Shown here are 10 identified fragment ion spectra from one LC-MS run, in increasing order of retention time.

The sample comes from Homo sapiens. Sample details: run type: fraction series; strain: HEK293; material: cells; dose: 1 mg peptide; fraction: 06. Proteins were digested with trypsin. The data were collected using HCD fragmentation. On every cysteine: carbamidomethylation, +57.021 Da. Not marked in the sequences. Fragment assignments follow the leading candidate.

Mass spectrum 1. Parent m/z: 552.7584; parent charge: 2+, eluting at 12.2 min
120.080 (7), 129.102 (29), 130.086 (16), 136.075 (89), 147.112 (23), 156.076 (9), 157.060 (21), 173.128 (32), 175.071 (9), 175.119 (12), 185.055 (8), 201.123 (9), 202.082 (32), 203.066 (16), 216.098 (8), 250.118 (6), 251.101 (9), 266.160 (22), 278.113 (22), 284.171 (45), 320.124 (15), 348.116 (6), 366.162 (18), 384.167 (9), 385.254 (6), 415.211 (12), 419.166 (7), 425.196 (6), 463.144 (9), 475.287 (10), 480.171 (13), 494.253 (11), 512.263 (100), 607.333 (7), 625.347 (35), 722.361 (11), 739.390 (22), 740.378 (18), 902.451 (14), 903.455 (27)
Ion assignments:
147.112: y1 +K
284.171: y2 +H
415.211: y3 +M
512.263: y4 +P
625.347: y5 +L
739.390: y6 +N
902.451: y7 +Y
203.066: b2 +SN[Deamidated]
480.171: b4 +YN
129.102: y1-H2O
130.086: y1-NH3
266.160: y2-H2O
494.253: y4-H2O
722.361: y6-NH3
185.055: b2-H2O
348.116: b3-H2O
463.144: b4-NH3
175.071: a2
250.118: YN-CO internal
278.113: YN internal
136.075: immonium Y
Peptide call: SN[Deamidated]YNLPMHK
Confidence in the match: very likely, 95%
Elemental formula: C48H73N13O15S
Error: -4.3 ppm
Backbone bonds with an ion: 7 of 8
Neutral mass: 1103.502 Da

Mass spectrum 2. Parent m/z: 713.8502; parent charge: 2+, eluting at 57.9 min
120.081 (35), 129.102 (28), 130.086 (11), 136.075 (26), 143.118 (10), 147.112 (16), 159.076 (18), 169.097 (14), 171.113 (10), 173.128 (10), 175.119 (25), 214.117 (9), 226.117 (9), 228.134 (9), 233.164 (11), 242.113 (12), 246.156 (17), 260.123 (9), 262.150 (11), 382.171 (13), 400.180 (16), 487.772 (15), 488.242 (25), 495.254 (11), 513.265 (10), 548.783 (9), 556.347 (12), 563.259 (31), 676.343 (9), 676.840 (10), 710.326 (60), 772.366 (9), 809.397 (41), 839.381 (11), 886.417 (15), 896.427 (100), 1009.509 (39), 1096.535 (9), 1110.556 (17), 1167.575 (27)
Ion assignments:
175.119: y1 +R
246.156: y2 +A
563.259: y5 +GMQ[Deamidated]
710.326: y6 +F
809.397: y7 +V
896.427: y8 +S
1009.509: y9 +L
1110.556: y10 +T
1167.575: y11 +G
159.076: b2 +TG
260.123: b3 +T
242.113: b3-H2O
400.180: b5-H2O
513.265: b6-H2O
120.081: immonium F
Peptide call: TGTGTLSVFGMQ[Deamidated]AR
Confidence in the match: near certain, 99%
Elemental formula: C60H99N17O21S
Error: -4.5 ppm
Backbone bonds with an ion: 10 of 13
Neutral mass: 1425.686 Da

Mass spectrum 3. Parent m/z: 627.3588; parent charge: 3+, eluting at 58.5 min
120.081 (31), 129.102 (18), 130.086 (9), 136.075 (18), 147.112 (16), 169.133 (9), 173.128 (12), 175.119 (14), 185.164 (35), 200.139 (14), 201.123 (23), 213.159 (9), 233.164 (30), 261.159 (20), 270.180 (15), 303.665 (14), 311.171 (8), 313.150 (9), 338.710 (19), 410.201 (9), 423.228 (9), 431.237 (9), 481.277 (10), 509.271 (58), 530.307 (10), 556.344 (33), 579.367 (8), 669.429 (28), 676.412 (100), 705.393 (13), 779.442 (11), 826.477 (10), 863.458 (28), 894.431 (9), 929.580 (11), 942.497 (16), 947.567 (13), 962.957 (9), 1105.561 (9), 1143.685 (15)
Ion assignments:
147.112: y1 +K
173.128: y3^2 +VV
676.412: y6 +PPH
338.710: y6^2
947.567: y9 +TGI
1143.685: y11 +PV
826.477: y17^2
129.102: y1-H2O
130.086: y1-NH3
201.123: a2
313.150: PSGA internal
410.201: PPSGA internal
431.237: PPHV internal
509.271: PPSGAV internal
530.307: PPHVV internal
Peptide call: N[Deamidated]LPPSGAVPVTGIPPHVVK
Confidence in the match: very likely, 85%
Elemental formula: C87H142N22O24
Error: -1.1 ppm
Backbone bonds with an ion: 6 of 18
Neutral mass: 1879.055 Da

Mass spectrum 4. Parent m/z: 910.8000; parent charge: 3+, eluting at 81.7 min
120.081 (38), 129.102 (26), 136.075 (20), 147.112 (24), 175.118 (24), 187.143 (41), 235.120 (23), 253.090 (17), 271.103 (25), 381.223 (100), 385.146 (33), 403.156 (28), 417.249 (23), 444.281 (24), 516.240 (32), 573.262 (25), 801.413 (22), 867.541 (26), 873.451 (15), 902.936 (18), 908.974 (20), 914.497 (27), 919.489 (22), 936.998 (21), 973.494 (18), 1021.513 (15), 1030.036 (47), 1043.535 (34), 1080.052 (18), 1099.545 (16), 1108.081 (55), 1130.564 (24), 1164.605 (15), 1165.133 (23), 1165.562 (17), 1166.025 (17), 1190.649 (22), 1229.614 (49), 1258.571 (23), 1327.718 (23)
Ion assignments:
147.112: y1 +K
919.489: y8
1190.649: y11 +SAI
1327.718: y12 +H
1030.036: y19^2
1108.081: y21^2 +GV
403.156: b4
516.240: b5 +L
573.262: b6 +G
129.102: y1-H2O
271.103: b3-H2O
385.146: b4-H2O
120.081: immonium F
136.075: immonium Y
Peptide call: [Carbamyl]-GSTNLGVNQAGFTLHSAIYAARPDVK
Confidence in the match: very likely, 90%
Elemental formula: C119H188N36O38
Error: -3.8 ppm
Backbone bonds with an ion: 8 of 25
Neutral mass: 2729.378 Da

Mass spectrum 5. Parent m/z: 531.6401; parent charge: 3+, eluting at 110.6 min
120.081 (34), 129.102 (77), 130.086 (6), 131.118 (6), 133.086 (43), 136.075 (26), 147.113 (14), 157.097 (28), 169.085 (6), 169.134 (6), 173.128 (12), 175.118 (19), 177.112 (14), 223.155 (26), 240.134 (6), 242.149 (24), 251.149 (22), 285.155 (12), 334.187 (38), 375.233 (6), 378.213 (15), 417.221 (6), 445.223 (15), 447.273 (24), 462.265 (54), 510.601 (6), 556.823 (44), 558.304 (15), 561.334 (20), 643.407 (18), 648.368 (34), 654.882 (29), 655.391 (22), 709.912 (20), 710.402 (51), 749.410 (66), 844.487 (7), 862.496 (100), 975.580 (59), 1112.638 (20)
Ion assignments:
175.118: y1 +R
375.233: y3 +SL
462.265: y4 +S
561.334: y5 +V
648.368: y6 +S
749.410: y7 +T
862.496: y8 +L
975.580: y9 +I
1112.638: y10 +H
556.823: y10^2
654.882: y12^2 +PV
157.097: b1 +[Carbamyl]-I
285.155: b2 +Q
710.402: y13-NH3^2
129.102: a1
223.155: HI-CO internal
251.149: HI internal
334.187: PVH internal
447.273: PVHI internal
Peptide call: [Carbamyl]-IQPVHILTSVSSLR
Confidence in the match: near certain, 99%
Elemental formula: C70H121N21O21
Error: -3.8 ppm
Backbone bonds with an ion: 11 of 13
Neutral mass: 1591.898 Da

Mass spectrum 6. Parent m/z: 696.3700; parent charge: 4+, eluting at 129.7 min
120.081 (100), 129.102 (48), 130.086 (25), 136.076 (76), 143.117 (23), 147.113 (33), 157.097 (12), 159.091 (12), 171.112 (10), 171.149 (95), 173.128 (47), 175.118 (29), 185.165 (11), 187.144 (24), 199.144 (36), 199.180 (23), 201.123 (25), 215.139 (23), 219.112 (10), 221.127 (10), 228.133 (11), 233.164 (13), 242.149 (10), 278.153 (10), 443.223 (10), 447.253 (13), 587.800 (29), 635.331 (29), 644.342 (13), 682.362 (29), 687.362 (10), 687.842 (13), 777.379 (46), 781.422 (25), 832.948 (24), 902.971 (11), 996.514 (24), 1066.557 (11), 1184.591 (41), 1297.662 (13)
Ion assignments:
147.113: y1 +K
278.153: y2 +M
682.362: y5 +QLY
781.422: y6 +V
996.514: y8 +NT
1184.591: y10 +GM
1297.662: y11 +L
902.971: y16^2
199.144: b2 +VV
129.102: y1-H2O
130.086: y1-NH3
171.149: a2
443.223: NTVQ internal
136.076: immonium Y
Peptide call: VVSAGNLLSHVGHTILGMNTVQLYMK
Confidence in the match: very likely, 90%
Elemental formula: C123H204N34O35S2
Error: -5.8 ppm
Backbone bonds with an ion: 9 of 25
Neutral mass: 2781.451 Da

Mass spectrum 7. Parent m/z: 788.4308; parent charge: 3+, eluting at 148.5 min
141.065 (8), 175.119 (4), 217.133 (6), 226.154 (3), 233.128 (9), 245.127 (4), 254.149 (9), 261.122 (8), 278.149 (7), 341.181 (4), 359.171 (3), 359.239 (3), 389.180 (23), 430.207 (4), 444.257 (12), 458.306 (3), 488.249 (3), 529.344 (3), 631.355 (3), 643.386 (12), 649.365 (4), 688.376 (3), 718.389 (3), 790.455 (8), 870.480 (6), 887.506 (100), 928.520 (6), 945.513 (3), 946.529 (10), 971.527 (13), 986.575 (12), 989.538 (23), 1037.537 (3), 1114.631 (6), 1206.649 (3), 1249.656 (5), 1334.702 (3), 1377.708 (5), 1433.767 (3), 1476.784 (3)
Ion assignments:
175.119: y1 +R
359.239: y3 +AL
458.306: y4 +V
529.344: y5 +A
643.386: y6 +N
790.455: y7 +F
887.506: y8 +P
444.257: y8^2
986.575: y9 +V
1114.631: y10 +Q
141.065: b1 +[Carbamyl]-P
254.149: b2 +L
341.181: b3 +S
688.376: b6 +PLH
989.538: b9 +SLT
1249.656: b11 +PY
1377.708: b12 +Q
1476.784: b13 +V
870.480: b8-H2O
971.527: b9-H2O
226.154: a2
217.133: PF-CO internal
233.128: PY-CO internal
245.127: PF internal
261.122: PY internal
359.171: PFN internal
389.180: PYQ internal
430.207: PFNA internal
488.249: PYQV internal
649.365: PLHSLT internal
Peptide call: [Carbamyl]-PLSPLHSLTPYQVPFNAVALR
Confidence in the match: near certain, 99%
Elemental formula: C110H171N29O29
Error: -3.9 ppm
Backbone bonds with an ion: 14 of 20
Neutral mass: 2362.271 Da

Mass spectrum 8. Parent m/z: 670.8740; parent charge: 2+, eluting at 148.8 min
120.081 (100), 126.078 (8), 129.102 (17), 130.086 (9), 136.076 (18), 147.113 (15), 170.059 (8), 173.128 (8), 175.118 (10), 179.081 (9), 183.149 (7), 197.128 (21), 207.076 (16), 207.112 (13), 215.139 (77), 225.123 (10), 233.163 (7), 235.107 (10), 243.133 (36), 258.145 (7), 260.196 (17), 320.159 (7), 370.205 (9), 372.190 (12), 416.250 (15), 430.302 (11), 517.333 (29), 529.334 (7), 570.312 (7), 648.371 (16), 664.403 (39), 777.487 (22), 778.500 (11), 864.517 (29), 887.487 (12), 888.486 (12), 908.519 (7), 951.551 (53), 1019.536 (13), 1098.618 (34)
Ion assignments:
147.113: y1 +K
260.196: y2 +L
430.302: y4 +GI
517.333: y5 +S
664.403: y6 +F
777.487: y7 +L
864.517: y8 +S
951.551: y9 +S
1098.618: y10 +F
243.133: b2 +Q[Deamidated]L
129.102: y1-H2O
130.086: y1-NH3
225.123: b2-H2O
372.190: b3-H2O
215.139: a2
207.112: FS-CO internal
235.107: FS internal
258.145: SGI internal
120.081: immonium F
Peptide call: Q[Deamidated]LFSSLFSGILK
Confidence in the match: near certain, 99%
Elemental formula: C64H101N13O18
Error: -4.0 ppm
Backbone bonds with an ion: 9 of 11
Neutral mass: 1339.733 Da

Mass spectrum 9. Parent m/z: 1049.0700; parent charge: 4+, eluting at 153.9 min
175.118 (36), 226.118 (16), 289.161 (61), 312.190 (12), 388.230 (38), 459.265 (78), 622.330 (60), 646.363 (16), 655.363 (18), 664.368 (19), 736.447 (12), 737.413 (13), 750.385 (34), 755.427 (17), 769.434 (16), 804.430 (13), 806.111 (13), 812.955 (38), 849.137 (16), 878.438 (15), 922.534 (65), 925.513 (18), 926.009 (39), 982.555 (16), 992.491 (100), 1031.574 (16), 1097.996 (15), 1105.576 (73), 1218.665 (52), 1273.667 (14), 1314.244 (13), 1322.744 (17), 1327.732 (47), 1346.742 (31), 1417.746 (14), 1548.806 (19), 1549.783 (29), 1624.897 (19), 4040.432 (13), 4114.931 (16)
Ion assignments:
175.118: y1 +R
289.161: y2 +N
388.230: y3 +V
459.265: y4 +A
622.330: y5 +Y
750.385: y6 +Q
878.438: y7 +Q
992.491: y8 +N
1105.576: y9 +L
1218.665: y10 +L
1417.746: y12 +AQ
1548.806: y13 +M
312.190: b3 +TPL
1327.732: b13
664.368: b13^2
769.434: b15^2 +PI
1624.897: b16 +S
812.955: b16^2
925.513: b18^2 +PQ
1031.574: b20^2 +LV
1322.744: b25^2
755.427: b7-H2O
655.363: b13-H2O^2
804.430: b16-NH3^2
1314.244: b25-NH3^2
226.118: PQ internal
926.009: b18^2 iso1
Peptide call: TPLPNLHPGLVSTPISPQLVNQQLVMAQLLNQQYAVNR picked at isotope +1
Confidence in the match: very likely, 90%
Elemental formula: C187H307N53O54S
Backbone bonds with an ion: 18 of 37
Neutral mass: 4192.251 Da (M+1 peak)

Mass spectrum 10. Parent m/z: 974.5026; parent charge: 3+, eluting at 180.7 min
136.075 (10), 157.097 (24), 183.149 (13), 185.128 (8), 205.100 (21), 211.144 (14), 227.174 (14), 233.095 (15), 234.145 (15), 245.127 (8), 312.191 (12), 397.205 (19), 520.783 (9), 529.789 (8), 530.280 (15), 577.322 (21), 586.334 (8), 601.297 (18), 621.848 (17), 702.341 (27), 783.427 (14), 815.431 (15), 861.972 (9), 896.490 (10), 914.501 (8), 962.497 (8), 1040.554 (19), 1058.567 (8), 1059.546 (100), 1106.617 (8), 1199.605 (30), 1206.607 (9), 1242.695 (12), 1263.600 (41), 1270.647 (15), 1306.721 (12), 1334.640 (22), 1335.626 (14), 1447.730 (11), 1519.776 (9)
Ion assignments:
234.145: y2 +SK
397.205: y3 +Y
601.297: y5 +GF
702.341: y6 +T
815.431: y7 +L
962.497: y8 +F
1059.546: y9 +P
530.280: y9^2
1263.600: y11 +GM[Oxidation]
1334.640: y12 +A
1447.730: y13 +L
233.095: b2 +TM
1199.605: y11-CH4SO
1270.647: y12-CH4SO
205.100: a2
183.149: PL-CO internal
185.128: LA internal
211.144: PL internal
245.127: PF internal
312.191: PLT internal
136.075: immonium Y
Peptide call: TMPLTSTSLTIGSLALAGM[Oxidation]PFLTGFYSK
Confidence in the match: very likely, 90%
Elemental formula: C133H213N29O40S2
Error: -3.6 ppm
Backbone bonds with an ion: 11 of 27
Neutral mass: 2920.486 Da